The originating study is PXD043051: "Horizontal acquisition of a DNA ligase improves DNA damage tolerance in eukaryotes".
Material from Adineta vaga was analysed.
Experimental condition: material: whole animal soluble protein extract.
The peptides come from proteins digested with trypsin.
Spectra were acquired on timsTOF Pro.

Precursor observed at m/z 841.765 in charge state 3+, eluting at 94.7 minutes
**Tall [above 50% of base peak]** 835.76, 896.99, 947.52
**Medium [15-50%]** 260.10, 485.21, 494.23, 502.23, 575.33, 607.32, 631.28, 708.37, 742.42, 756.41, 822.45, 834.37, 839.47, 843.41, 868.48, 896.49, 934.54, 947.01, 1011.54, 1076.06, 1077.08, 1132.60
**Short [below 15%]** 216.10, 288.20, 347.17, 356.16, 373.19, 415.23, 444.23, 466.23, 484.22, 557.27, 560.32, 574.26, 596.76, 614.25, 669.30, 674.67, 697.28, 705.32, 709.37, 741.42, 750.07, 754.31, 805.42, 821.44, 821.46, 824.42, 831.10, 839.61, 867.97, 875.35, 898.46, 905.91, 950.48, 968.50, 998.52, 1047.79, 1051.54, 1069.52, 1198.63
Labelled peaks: 347.17 [y3], 494.23 [y4], 607.32 [y5], 708.37 [y6], 821.46 [y7], 934.54 [y8], 741.42 [y12^2], 839.47 [y14^2], 867.97 [y15^2], 896.49 [y16^2], 947.01 [y17^2], 1011.54 [y18^2], 1076.06 [y19^2], 1132.60 [y20^2], 260.10 [b2], 373.19 [b3], 502.23 [b4], 631.28 [b5], 356.16 [b3-17], 484.22 [b4-18], 485.21 [b4-17], 614.25 [b5-17], 843.41 [b15-17^2], 950.48 [b17-17^2], 835.76 [p-18^3], 216.10 [TGG internal], 896.99 [y16^2 isotope], 947.52 [y17^2 isotope]
Peptide call: QMLEETGGPVNFTK[+57.0215]LLTLFGDR (70%)